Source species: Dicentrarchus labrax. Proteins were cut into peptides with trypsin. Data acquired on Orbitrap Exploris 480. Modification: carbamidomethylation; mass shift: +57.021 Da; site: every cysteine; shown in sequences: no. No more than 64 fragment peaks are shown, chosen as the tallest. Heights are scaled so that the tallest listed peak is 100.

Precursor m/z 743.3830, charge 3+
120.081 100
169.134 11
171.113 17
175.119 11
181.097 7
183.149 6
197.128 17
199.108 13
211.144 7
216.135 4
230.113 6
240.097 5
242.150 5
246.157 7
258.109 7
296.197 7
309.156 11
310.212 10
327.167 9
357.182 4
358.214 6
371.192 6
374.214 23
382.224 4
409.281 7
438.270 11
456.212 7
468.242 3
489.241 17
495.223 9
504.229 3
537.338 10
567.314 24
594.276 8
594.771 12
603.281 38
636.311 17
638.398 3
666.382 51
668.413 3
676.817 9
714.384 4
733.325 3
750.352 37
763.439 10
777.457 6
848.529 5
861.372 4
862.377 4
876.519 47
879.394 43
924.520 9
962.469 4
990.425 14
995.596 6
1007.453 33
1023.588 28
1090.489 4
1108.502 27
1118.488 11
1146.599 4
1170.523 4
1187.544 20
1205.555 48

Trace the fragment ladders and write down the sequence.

Precursor at m/z 743.3830 and 3+, hence neutral mass 2227.127 Da.

y ladder, read from the C-terminal end, beginning with water plus a proton (19.018):
y1 175.119: +156.101 = R
y2 246.157: +71.038 = A
y3 374.214: +128.057 = Q
y4 489.241: +115.027 = D
y5 636.311: +147.070 = F
y6 750.352: +114.041 = N
y7 879.394: +129.042 = E
y8 1007.453: +128.059 = Q
y9 1108.502: +101.049 = T
y10 1205.555: +97.053 = P
Gap between the last y ion and the whole peptide (MH+): 1022.58 = a gap that this step does not resolve

b series read N-terminus first; origin at a proton (1.007):
b2 197.128: +196.121 = a mass that would fit P + V
b3 296.197: +99.069 = V
b4 409.281: +113.084 = L/I
b5 537.338: +128.057 = Q
b6 666.382: +129.044 = E
b7 763.439: +97.057 = P
b8 876.519: +113.080 = L/I
b9 1023.588: +147.069 = F

Putting the steps together: (196.121 Da)VLQEPLFPTQENFDQAR. This is not a full sequence. Read L as L or I.

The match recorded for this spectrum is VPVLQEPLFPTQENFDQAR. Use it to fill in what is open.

VP weighs 196.121, for the gap of 196.121.
The peptide's calculated mass is 2227.127 Da.

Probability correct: 99%
Matched peaks:
120.081 Imm-F
169.134 a(2)
171.113 PT-CO internal
175.119 y(1)
181.097 PT-H2O internal
183.149 PL-CO internal
197.128 b(2)
199.108 PT internal
211.144 PL internal
230.113 TQ internal
240.097 QE-H2O internal
242.150 LQ internal
246.157 y(2)
258.109 QE internal
296.197 b(3)
309.156 PTQ-H2O internal
310.212 PVL internal
327.167 PTQ internal
358.214 PLF internal
371.192 LQE internal
374.214 y(3)
409.281 b(4)
438.270 PVLQ internal
456.212 PTQE internal
468.242 LQEP internal
489.241 y(4)
495.223 y(8)-H2O(2+)
504.229 y(8)(2+)
537.338 b(5)
567.314 PVLQE internal
594.276 y(10)-H2O(2+)
594.771 y(10)-NH3(2+)
603.281 y(10)(2+)
636.311 y(5)
666.382 b(6)
676.817 y(11)(2+)
733.325 y(6)-NH3
750.352 y(6)
763.439 b(7)
848.529 a(8)
862.377 y(7)-NH3
876.519 b(8)
879.394 y(7)
990.425 y(8)-NH3
995.596 a(9)
1007.453 y(8)
1023.588 b(9)
1090.489 y(9)-H2O
1108.502 y(9)
1187.544 y(10)-H2O
1205.555 y(10)